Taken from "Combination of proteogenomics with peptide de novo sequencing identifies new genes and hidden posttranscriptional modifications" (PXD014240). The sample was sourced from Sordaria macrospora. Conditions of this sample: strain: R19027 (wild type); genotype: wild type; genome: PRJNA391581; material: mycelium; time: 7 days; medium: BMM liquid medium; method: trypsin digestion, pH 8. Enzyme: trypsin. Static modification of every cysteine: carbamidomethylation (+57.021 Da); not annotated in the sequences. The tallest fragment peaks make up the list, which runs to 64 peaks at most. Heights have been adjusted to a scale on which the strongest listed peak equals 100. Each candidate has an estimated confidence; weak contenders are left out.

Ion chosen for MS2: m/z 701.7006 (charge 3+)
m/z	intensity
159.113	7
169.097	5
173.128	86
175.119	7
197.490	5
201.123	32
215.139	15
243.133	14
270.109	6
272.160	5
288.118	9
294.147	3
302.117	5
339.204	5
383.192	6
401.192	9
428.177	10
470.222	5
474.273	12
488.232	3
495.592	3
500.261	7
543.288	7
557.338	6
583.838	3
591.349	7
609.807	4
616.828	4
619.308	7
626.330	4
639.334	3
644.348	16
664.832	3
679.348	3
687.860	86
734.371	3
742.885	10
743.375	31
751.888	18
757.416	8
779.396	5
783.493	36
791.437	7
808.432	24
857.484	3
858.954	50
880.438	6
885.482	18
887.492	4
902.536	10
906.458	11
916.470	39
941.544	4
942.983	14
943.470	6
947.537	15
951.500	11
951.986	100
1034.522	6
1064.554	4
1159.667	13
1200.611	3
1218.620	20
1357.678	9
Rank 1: SIADTIQPSQDFSPAITRR - 99%
PTMs: none; Bonds covered: 9 of 18; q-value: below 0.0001; Measured neutral mass: 2102.080 Da; Order taken from the database: S1-I2, S9-D11, F12-R18
Peak labels:
169.097: int PA
173.128: a2
175.119: y1
201.123: b2
215.139: int TI
270.109: int ADT-H2O
272.160: b3
288.118: int ADT
339.204: int IQP
428.177: int PSQD
470.222: b5-H2O
474.273: y8²⁺
488.232: b5
639.334: y11²⁺
679.348: y12-NH3²⁺
687.860: y12²⁺
742.885: y13-H2O²⁺
743.375: y13-NH3²⁺
751.888: y13²⁺
808.432: y14²⁺
858.954: y15²⁺
916.470: y16²⁺
942.983: y17-H2O²⁺
943.470: y17-NH3²⁺
947.537: y8
951.986: y17²⁺
1357.678: y12-NH3